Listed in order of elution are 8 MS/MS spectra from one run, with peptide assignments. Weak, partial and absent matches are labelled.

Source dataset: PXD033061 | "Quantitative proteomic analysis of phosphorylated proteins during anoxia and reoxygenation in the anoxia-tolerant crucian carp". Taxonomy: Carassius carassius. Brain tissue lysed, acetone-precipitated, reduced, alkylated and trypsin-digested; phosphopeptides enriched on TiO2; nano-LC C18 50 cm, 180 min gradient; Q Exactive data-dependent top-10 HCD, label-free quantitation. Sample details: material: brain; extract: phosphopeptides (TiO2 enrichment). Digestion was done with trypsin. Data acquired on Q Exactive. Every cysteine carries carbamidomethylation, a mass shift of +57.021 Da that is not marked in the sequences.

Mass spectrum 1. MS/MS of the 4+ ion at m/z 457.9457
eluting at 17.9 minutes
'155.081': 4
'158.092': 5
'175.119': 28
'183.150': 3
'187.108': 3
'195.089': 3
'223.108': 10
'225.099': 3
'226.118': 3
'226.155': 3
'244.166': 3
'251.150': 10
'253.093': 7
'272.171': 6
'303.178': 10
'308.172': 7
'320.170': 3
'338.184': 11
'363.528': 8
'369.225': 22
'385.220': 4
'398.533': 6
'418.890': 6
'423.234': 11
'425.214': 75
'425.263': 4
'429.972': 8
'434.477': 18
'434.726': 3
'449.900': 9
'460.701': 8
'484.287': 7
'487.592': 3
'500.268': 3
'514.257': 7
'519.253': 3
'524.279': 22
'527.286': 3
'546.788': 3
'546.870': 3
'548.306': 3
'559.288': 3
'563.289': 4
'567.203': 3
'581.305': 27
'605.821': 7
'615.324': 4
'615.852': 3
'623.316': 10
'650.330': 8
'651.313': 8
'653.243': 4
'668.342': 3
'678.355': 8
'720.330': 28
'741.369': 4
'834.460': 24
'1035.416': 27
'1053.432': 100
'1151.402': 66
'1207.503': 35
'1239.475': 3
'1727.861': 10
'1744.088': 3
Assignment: RYHGHSMS(+79.97)DPGVSYR, 0.55 / RYHGHS(+79.97)MSDPGVSYR, 0.45
The site of the modification is ambiguous.
Annotation under the best match:
int. PG 155.081
y1-NH3 158.092
y1 175.119
int. VS 187.108
int. HG 195.089
int. HS 225.099
b2 320.170
y2 338.184
y3 425.214
b4 514.257
y4 524.279
y5-H2O 563.289
b9-H2O^2 567.203
y5 581.305
a5 623.316
b5 651.313
b11^2 653.243
y6 678.355
b6-H2O 720.330
b9-H3PO4 1053.432
b9 1151.402
b11-H3PO4 1207.503

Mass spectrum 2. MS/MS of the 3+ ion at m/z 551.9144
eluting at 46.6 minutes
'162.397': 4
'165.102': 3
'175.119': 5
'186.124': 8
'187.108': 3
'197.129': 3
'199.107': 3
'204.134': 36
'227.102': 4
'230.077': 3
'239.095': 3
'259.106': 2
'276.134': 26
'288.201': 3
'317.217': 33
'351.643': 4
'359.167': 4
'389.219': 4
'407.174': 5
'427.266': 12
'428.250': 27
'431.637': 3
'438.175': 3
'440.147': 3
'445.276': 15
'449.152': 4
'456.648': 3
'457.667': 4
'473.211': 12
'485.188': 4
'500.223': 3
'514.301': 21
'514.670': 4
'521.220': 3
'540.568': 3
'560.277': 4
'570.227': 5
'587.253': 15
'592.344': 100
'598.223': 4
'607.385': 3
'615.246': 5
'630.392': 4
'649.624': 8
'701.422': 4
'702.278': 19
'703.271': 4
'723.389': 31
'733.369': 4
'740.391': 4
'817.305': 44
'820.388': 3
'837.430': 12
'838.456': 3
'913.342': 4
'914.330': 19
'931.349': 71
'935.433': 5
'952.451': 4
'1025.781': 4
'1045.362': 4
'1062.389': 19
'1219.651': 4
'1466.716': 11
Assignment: SDRNNDDNMFQIGK, 0.75
Annotation:
y2-H2O 186.124
y2-NH3 187.108
y2 204.134
int. ND 230.077
int. FQ 276.134
y3 317.217
b6^2 351.643
b3 359.167
int. FQI 389.219
int. MFQ 407.174
y4-H2O 427.266
y4-NH3 428.250
y4 445.276
b8-NH3^2 457.667
b4 473.211
int. DRNN 500.223
int. NMFQ 521.220
b5-NH3 570.227
b5 587.253
y5 592.344
b6 702.278
y6 723.389
b7 817.305
y7 837.430
b8-H2O 913.342
b8-NH3 914.330
b8 931.349
y8-NH3 935.433
y8 952.451
b9-NH3 1045.362
b9 1062.389

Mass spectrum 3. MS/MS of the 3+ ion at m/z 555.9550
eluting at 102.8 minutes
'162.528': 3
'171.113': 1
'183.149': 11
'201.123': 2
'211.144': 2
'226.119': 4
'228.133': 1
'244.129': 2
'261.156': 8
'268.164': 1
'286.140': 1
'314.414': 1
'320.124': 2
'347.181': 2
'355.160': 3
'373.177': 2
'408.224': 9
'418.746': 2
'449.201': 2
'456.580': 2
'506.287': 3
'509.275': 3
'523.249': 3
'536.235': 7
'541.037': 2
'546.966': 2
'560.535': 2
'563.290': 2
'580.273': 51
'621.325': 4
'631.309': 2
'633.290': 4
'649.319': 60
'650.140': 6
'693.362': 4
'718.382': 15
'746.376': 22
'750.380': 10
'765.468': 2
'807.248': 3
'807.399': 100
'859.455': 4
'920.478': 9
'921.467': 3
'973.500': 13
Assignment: DKEYLPIGGLGDFNK, 0.99
Elemental formula: C76H116N18O24; Explained intensity: 89%
Annotation:
int. IG 171.113
int. LP-CO 183.149
int. LP 211.144
b2-H2O 226.119
int. IGG 228.133
b2 244.129
y2 261.156
int. PIG 268.164
int. LGD 286.140
int. GDF 320.124
y6^2 347.181
b3-H2O 355.160
y3 408.224
y10^2 509.275
y4 523.249
b4 536.235
y5 580.273
a5 621.325
b5-H2O 631.309
b5 649.319
y6 693.362
a6 718.382
b6 746.376
y7 750.380
y8 807.399
b7 859.455
y9 920.478
b9 973.500

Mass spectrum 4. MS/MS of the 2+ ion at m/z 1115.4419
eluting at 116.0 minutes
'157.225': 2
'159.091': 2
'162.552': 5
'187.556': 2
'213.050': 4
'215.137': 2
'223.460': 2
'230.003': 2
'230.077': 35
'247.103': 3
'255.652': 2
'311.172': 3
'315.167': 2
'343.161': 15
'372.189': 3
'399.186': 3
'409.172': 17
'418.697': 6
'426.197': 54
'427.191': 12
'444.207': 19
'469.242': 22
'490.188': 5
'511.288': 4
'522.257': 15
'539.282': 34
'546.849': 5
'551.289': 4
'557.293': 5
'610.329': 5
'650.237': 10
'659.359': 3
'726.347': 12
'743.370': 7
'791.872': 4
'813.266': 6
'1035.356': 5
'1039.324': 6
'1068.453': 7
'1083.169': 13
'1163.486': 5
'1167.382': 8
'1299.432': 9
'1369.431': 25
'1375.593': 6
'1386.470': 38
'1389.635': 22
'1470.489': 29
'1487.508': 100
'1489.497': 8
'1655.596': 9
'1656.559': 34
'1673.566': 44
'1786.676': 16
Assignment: DNLTLWTSDQQDDEGGEGNN with a sodium ion in place of a proton (+21.982 Da); the site is not settled, 0.90
Annotation:
immonium W 159.091
b2-NH3 213.050
int. LT 215.137
b2 230.077
y2 247.103
a3 315.167
b3 343.161
b4-H2O 426.197
b4 444.207
y5 490.188
b5-H2O 539.282
b5 557.293
b6-NH3 726.347
b6 743.370
y8 813.266
y10-NH3 1039.324
y11-NH3 1167.382
y12 1299.432
y13-NH3 1369.431
y13 1386.470
y14-NH3 1470.489
y14 1487.508
y15-H2O 1655.596
y15-NH3 1656.559
y16 1786.676

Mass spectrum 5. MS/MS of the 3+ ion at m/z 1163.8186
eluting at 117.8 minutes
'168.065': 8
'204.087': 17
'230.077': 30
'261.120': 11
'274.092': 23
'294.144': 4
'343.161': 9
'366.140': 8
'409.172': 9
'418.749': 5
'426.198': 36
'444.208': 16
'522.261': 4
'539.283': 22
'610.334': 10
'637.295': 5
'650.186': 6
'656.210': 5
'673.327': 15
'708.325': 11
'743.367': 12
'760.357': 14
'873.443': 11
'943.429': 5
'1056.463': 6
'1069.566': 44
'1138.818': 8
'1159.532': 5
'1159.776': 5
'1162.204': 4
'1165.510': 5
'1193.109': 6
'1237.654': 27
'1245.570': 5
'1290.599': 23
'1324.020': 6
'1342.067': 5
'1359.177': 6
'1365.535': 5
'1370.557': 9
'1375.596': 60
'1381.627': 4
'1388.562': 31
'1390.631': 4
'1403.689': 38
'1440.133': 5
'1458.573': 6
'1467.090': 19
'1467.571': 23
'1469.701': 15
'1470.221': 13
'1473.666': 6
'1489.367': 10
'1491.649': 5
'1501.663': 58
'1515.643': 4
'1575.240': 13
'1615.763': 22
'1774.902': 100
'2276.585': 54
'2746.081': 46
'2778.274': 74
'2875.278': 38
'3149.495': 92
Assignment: DNLTLWTSDM(+15.99)QGDGEEQNKEALQDVEDENQ + a sodium ion in place of a proton (+21.982 Da) (site open), 0.40
Annotation:
b2 230.077
y2 261.120
b3 343.161
b4-H2O 426.198
b4 444.208
b5-H2O 539.283
y5 656.210
b6 743.367
y24-NH3^2 1365.535
y25-NH3^2 1458.573
y25^2 1467.090

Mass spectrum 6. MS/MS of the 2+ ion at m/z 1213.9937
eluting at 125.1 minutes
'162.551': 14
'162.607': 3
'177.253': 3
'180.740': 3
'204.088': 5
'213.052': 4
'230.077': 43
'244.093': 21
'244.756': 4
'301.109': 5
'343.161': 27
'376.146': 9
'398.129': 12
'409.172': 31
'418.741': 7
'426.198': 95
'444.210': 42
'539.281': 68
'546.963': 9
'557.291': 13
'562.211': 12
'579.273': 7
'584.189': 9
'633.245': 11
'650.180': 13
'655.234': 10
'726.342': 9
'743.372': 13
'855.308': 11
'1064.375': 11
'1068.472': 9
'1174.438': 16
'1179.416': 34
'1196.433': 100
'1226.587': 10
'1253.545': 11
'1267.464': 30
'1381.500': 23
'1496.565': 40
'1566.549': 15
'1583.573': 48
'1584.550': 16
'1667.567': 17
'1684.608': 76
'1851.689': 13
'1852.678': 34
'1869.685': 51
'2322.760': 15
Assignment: DNLTLWTSDNAPDEAEAGEGGEN with a sodium ion in place of a proton (+21.982 Da) (unlocalised), 0.90
Source protein: 14-3-3 protein zeta/delta (ywhaqb, A0A6P6LLK3)
Annotation:
b2-NH3 213.052
b2 230.077
y2-H2O 244.093
y3-H2O 301.109
b3 343.161
y4 376.146
b4-H2O 426.198
b4 444.210
b5-H2O 539.281
b5 557.291
y6 562.211
y7 633.245
b6-NH3 726.342
b6 743.372
y9 855.308
y12-NH3 1179.416
y12 1196.433
y13 1267.464
y14 1381.500
y16-NH3 1566.549
y16 1583.573
y17-NH3 1667.567
y17 1684.608
y18-H2O 1852.678

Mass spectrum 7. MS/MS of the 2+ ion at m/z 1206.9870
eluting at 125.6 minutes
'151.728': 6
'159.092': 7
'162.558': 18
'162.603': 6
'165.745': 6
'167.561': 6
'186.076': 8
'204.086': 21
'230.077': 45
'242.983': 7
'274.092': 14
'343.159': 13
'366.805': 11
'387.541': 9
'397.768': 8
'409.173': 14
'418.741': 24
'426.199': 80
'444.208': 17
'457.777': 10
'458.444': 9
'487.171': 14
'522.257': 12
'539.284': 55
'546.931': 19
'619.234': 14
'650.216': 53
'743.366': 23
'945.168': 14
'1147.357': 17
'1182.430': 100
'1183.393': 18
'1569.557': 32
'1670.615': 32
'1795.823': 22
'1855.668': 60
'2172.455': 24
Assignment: DNLTLWTSDNAPDEAEAGDGGEN with a sodium ion in place of a proton (+21.982 Da); the site is not settled, 0.40
Annotation:
immonium W 159.092
b2 230.077
b3 343.159
b4-H2O 426.199
b4 444.208
b5-H2O 539.284
y7 619.234
b6 743.366
y12 1182.430
y16 1569.557
y17 1670.615

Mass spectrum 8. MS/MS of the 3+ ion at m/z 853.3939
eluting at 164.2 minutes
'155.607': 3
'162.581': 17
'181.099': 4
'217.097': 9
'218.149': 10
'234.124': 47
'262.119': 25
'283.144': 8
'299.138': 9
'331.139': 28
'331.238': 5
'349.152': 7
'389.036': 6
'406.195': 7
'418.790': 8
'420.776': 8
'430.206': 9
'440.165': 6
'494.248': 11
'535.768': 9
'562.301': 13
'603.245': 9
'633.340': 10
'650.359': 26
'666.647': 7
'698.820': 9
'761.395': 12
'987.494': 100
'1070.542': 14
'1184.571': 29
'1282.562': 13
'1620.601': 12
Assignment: NFSVFYYEILNT(+79.97)PEQACALAK, 0.99
Elemental formula: C114H169N26O37PS; Explained intensity: 73%
Annotation:
y2 218.149
a2 234.124
b2 262.119
b3-H2O 331.139
y3 331.238
b3 349.152
int. YEI 406.195
b4-H2O 430.206
y9^2 494.248
y10-H3PO4^2 535.768
y5 562.301
int. FYYE 603.245
y6 633.340
y7 761.395
y9 987.494
y10-H3PO4 1070.542
y11-H3PO4 1184.571
y11 1282.562